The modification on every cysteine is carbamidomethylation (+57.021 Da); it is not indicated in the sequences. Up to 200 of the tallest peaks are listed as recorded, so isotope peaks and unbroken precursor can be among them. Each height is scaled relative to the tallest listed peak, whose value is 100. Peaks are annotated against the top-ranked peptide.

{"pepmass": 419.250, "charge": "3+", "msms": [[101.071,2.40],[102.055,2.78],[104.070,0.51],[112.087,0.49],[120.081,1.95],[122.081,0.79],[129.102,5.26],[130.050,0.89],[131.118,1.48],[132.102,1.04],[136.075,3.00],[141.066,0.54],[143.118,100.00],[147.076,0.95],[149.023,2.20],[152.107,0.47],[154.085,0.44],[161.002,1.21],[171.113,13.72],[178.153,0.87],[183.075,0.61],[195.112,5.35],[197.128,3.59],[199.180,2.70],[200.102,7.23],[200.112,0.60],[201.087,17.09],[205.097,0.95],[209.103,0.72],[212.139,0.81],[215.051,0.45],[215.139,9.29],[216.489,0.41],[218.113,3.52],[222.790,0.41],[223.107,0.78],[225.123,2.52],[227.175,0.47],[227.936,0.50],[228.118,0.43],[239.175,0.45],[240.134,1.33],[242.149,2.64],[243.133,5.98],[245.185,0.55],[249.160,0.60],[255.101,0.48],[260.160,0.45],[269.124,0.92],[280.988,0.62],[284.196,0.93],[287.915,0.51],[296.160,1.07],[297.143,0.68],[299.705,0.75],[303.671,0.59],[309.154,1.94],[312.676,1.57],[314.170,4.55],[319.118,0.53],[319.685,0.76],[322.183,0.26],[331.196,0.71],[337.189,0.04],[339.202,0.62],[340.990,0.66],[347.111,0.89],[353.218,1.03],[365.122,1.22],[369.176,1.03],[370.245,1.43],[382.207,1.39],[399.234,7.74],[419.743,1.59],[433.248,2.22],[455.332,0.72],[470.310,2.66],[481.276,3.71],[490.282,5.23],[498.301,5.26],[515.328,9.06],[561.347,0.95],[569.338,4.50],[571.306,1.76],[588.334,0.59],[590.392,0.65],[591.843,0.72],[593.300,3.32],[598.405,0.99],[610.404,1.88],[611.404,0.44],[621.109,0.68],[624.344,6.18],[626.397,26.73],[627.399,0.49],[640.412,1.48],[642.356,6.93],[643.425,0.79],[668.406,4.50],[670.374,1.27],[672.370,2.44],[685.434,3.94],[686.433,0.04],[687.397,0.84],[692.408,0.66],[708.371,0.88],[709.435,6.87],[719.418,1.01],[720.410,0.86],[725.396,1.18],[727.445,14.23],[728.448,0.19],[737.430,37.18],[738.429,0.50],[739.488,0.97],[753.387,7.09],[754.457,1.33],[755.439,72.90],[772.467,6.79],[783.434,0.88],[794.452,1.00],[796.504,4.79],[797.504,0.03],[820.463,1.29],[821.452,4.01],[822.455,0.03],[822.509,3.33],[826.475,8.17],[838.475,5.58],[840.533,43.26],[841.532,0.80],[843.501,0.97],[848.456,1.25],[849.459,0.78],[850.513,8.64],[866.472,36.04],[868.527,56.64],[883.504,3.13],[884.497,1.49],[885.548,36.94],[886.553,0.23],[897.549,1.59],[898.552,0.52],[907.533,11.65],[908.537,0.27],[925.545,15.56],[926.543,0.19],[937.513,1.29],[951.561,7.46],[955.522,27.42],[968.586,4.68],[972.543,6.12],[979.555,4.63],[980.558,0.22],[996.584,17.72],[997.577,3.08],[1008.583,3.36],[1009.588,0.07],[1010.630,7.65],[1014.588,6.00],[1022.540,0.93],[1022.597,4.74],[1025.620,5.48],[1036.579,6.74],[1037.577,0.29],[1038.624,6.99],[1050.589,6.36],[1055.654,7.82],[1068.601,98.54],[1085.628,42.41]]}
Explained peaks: Q immonium (101.071), E immonium (102.055), R-NH3 immonium (112.087), a2 (143.118), b2 (171.113), y2-H2O (200.102), y2-NH3 (201.087), y2 (218.113), b3 (284.196), y3-NH3 (314.170), y3 (331.196), int LER (399.234), int LERV (498.301), b5 (569.338), y5-NH3 (571.306), y5 (588.334), a6 (640.412), b6 (668.406), y6-NH3 (670.374), y6 (687.397), b7 (796.504), b7 isotope (797.504), y7-NH3 (826.475), y7 (843.501), a8 (897.549), a8 isotope (898.552), b8-H2O (907.533), b8-H2O isotope (908.537), b8 (925.545), b8 isotope (926.543), y8-NH3 (955.522), y8 (972.543), a9 (1010.630), b9 (1038.624), y9-NH3 (1068.601), y9 (1085.628)
Leading candidate: GLLERVKELQA
Posterior probability: 99%
Also possible: none close
PTMs: none
Molecular formula: C55H98N16O17
Calculated mass: 1254.7296 Da
Matched intensity: 41%
Bond coverage: 8 of 10
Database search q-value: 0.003
Precursor neutral mass: 1254.728 Da
Residues the ladder does not order: G1-L2, Q10-A11

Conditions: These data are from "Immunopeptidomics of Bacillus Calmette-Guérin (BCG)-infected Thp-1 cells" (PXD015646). Recorded for this sample: organism: Homo sapiens infected with Mycobacterium bovis BCG; strain: THP-1; material: macrophage-like cells (PMA-differentiated); treatment: infection with BCG-GFP; extract: HLA class I-bound peptides (W6/32 immunoprecipitation); fraction: pooled even HPLC fractions. Digestion protocol: none (no protease). The mass spectrometer was Orbitrap Fusion Lumos.